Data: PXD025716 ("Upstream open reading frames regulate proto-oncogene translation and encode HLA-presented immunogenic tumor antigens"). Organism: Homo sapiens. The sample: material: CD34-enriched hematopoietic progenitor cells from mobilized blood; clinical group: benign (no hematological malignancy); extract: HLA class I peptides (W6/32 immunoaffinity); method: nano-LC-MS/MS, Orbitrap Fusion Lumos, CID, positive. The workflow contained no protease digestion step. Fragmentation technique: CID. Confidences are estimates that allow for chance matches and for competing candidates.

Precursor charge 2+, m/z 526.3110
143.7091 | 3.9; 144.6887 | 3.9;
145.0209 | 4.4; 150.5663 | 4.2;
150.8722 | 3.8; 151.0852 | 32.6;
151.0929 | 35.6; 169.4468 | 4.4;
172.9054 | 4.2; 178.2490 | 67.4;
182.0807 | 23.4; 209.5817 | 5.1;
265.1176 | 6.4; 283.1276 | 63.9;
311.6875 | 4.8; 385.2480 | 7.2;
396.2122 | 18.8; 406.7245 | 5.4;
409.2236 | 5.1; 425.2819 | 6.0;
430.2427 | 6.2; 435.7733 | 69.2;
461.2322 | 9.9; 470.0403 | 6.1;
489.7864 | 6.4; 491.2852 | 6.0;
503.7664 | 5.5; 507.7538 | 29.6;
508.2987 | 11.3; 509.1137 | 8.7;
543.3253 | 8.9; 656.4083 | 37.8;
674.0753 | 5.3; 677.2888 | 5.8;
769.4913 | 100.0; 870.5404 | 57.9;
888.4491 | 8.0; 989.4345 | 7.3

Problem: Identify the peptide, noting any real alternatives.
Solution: RSSVILLTY (prob. 99%)

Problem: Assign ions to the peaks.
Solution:
- 182.08: y1
- 265.12: y2-18
- 283.13: y2
- 385.25: b7(2+)
- 396.21: y3
- 430.24: b4
- 435.77: b8(2+)
- 491.29: y4-18
- 543.33: b5
- 656.41: b6
- 769.49: b7
- 870.54: b8

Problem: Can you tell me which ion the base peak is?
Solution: m/z 769.4913 is labelled b7, which refers to the first 7 residues (RSSVILL), charge 1+.

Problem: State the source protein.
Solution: Solute carrier family 67 member A1 (SLC67A1, Q96BI1), residues 22 to 30.

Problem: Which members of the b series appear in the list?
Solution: b4, b5, b6, b7 and b8.